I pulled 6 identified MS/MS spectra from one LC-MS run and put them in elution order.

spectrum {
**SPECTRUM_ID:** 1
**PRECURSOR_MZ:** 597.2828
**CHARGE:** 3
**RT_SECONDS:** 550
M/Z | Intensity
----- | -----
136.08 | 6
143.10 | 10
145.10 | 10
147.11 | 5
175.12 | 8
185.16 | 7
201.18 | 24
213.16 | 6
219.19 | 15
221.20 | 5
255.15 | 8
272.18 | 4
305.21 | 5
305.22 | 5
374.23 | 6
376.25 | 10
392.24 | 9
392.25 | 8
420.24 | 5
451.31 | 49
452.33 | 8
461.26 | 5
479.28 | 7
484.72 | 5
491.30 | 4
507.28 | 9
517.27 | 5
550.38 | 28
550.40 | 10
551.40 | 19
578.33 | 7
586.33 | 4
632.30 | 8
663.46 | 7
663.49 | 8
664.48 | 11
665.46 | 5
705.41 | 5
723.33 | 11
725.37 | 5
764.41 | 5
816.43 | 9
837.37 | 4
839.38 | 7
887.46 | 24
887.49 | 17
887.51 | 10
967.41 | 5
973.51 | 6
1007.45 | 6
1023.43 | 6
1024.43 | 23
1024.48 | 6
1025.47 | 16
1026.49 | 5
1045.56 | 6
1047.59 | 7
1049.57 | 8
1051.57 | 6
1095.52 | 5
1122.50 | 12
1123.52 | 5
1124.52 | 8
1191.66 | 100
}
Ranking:
- (itraq8)-SVSEGGSSYDNLDR, probability 90%
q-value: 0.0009
Precursor neutral mass: 1788.827 Da
Ions assigned:
175.12,y1
517.27,y4
632.30,y5
392.25,b1
491.30,b2
764.41,b5
136.08,imm(Y)

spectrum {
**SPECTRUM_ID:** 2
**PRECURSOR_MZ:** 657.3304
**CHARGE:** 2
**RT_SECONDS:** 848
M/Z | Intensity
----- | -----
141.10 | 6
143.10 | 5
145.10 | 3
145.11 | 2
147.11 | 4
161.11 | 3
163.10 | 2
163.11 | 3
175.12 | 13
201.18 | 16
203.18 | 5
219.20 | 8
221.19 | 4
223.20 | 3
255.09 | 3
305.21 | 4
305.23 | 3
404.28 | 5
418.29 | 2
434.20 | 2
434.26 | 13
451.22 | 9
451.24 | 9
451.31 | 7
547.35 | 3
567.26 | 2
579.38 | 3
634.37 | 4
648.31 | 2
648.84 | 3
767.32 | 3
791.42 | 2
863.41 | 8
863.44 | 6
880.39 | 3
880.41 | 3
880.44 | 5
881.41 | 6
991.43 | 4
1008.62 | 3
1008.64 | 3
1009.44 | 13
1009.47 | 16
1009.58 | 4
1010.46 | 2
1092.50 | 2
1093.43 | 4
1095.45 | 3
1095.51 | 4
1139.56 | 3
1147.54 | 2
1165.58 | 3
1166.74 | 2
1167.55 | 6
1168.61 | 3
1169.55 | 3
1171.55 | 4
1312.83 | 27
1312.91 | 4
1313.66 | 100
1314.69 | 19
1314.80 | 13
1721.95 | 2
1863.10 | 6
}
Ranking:
- (itraq8)-ELSNDFER, probability 90%
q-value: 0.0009
Precursor neutral mass: 1312.646 Da
Ions assigned:
175.12,y1
451.24,y3
767.32,y6
880.41,y7
434.26,b1
547.35,b2
634.37,b3
863.44,b5
1139.56,b7
434.20,y3-NH3
1313.66,parent

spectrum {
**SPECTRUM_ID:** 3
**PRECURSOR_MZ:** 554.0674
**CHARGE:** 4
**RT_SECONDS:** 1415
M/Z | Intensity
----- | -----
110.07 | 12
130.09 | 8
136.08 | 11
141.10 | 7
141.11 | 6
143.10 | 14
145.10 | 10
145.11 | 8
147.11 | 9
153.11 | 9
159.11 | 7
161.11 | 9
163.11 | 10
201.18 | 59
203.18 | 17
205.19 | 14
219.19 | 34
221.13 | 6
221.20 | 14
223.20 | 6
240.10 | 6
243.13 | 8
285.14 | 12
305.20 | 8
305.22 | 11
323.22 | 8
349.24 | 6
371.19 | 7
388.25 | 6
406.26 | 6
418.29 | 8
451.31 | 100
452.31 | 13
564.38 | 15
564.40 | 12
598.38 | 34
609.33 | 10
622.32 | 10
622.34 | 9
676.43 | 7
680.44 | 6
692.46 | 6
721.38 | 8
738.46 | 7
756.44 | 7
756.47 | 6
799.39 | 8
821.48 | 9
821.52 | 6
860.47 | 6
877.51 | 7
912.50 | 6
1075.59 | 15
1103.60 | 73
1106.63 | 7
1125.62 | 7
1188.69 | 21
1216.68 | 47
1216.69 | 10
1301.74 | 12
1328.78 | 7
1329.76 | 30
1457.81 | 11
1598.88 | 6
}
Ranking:
- (itraq8)-TSEVRPELIQGTFK(itraq8), probability 99%
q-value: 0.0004
Precursor neutral mass: 2212.240 Da
Ions assigned:
451.31,y1
598.38,y2
756.47,y4
406.26,b1
622.34,b3
877.51,b5
1103.60,b7
1216.68,b8
1329.76,b9
1457.81,b10
738.46,y4-H2O
860.47,b5-NH3
1598.88,b12-NH3
1188.69,a8

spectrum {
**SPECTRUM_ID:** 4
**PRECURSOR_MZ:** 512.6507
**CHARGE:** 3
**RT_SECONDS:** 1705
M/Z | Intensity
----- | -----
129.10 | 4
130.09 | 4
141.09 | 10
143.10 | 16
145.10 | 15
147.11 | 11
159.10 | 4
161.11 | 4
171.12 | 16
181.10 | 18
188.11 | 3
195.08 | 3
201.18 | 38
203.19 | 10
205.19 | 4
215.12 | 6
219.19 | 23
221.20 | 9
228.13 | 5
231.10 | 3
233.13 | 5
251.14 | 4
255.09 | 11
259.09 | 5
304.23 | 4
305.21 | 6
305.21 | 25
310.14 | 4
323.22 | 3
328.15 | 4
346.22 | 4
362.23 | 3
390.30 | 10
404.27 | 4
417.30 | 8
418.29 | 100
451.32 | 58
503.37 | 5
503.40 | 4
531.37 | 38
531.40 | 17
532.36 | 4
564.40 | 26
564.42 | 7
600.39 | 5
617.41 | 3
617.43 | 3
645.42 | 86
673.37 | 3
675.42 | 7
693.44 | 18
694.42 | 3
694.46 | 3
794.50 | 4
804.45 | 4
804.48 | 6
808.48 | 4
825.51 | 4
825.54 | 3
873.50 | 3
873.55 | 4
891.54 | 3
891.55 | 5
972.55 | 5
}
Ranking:
- (itraq8)-LLNPTELK(itraq8), probability 99%
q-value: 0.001
Precursor neutral mass: 1534.930 Da
Ions assigned:
451.32,y1
564.40,y2
693.44,y3
794.50,y4
891.54,y5
418.29,b1
531.37,b2
645.42,b3
972.55,b6
675.42,y3-H2O
825.51,b5-H2O
390.30,a1
617.43,a3
228.13,int(LN)
305.21,intact tag

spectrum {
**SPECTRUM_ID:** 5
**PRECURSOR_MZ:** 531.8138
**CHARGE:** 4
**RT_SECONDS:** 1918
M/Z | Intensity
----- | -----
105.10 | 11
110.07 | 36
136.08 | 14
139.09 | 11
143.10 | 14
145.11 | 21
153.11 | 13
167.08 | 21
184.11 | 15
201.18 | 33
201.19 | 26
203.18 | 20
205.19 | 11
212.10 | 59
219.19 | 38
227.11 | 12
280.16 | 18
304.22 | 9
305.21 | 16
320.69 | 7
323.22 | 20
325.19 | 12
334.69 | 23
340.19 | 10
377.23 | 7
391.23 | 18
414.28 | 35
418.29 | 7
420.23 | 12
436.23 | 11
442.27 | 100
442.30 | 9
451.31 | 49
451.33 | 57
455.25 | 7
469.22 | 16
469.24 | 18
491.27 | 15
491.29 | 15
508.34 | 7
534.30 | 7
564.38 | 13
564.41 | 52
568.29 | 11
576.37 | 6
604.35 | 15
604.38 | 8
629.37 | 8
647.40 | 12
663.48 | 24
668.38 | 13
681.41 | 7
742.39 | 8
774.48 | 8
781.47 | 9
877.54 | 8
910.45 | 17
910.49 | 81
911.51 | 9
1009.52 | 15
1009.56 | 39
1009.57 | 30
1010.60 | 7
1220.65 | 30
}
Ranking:
- (itraq8)-HPEIEVPNLQVIK(itraq8), probability 99%
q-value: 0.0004
Precursor neutral mass: 2123.226 Da
Ions assigned:
451.33,y1
564.41,y2
663.48,y3
442.27,b1
668.38,b3
334.69,b3++
781.47,b4
391.23,b4++
910.49,b5
1009.56,b6
1220.65,b8
414.28,a1
212.10,int(PN)
110.07,imm(H)
305.21,intact tag

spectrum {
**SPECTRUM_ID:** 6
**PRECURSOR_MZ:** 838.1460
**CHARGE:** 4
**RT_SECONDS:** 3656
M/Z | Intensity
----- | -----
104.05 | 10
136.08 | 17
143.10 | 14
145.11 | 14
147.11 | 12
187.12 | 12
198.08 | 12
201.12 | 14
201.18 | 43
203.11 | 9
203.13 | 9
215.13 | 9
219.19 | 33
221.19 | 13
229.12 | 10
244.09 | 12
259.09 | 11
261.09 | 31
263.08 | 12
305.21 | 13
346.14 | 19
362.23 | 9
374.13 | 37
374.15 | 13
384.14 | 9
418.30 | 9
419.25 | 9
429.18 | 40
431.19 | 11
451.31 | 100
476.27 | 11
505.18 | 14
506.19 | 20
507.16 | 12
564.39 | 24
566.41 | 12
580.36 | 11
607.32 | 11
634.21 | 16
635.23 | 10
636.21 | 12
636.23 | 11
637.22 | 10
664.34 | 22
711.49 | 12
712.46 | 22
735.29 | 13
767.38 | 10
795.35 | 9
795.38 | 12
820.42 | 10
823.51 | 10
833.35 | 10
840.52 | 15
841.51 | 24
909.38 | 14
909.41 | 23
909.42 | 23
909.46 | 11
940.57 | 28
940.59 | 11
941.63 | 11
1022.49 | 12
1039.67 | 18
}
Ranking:
- (itraq8)-GGGMGMNIQDIFSSFFGGGSMEEEEK(itraq8), probability 90%
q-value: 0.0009
Precursor neutral mass: 3348.555 Da
Ions assigned:
451.31,y1
580.36,y2
362.23,b1
419.25,b2
607.32,b4
664.34,b5
795.38,b6
909.42,b7
1022.49,b8
820.42,y4-H2O
767.38,a6
104.05,imm(M)
305.21,intact tag

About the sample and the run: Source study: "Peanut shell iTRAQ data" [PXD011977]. Derived from Arachis hypogaea. Sample details: run type: fraction series; material: shell; extract: high-pH reversed-phase peptide fraction; itraq channels: mixed treatment conditions. Proteins were subjected to digestion with trypsin. Recorded on TripleTOF 5600.